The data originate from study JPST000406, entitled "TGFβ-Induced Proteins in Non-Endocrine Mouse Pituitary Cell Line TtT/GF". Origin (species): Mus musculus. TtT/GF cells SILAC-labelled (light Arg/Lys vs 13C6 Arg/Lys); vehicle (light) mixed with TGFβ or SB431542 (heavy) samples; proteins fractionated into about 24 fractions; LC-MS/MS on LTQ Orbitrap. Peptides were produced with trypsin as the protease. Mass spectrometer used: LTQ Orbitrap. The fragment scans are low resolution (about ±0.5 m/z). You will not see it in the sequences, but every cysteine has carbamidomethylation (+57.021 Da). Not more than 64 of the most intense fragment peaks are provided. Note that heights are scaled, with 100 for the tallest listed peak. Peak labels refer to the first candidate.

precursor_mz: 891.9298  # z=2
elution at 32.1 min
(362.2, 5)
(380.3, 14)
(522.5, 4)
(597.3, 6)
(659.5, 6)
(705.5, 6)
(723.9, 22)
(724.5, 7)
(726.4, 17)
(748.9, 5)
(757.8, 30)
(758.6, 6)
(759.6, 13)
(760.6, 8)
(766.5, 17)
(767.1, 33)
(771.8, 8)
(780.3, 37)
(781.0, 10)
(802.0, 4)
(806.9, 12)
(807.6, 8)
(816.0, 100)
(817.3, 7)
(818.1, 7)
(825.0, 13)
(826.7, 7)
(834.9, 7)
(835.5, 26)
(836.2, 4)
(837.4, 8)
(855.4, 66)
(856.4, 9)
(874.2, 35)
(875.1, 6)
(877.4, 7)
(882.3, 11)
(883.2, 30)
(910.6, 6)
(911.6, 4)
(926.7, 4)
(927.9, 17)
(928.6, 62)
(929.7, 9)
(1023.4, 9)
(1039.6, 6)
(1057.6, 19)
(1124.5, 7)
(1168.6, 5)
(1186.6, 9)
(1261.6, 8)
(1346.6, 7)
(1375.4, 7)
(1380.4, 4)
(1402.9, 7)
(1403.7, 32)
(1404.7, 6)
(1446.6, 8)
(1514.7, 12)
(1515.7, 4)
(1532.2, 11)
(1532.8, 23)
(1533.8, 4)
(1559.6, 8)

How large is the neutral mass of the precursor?
1781.845 Da, obtained as 2 × (m/z − 1.00728).

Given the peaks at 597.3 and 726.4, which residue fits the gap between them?
The observed gap, 129.1, agrees with the residue mass of glutamate (E), 129.0.

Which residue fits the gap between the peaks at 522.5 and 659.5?
Difference 137.0, in line with histidine (H) (residue mass 137.1).

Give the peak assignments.
522.5 → y5+
659.5 → y6+
928.6 → y9+
1057.6 → y10+
1186.6 → y11+
1346.6 → y12+
1403.7 → y13+
1532.8 → y14+
767.1 → y14++
835.5 → y15++
380.3 → b3+
597.3 → b5+
726.4 → b6+
855.4 → b7+
1023.4 → b9+
1124.5 → b10+
1261.6 → b11+
1446.6 → b13+
723.9 → b13++
780.3 → b14++
816.0 → b15++
910.6 → y9-H2O+
1039.6 → y10-H2O+
1168.6 → y11-H2O+
1514.7 → y14-H2O+
362.2 → b3-H2O+
837.4 → b7-H2O+
883.2 → prec-H2O++
856.4 → b7+ M+1
929.7 → y9+ M+1
1404.7 → y13+ M+1
1533.8 → y14+ M+1

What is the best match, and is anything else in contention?
1. IHEGCEEPATHNALAK(+6.02) - 0.99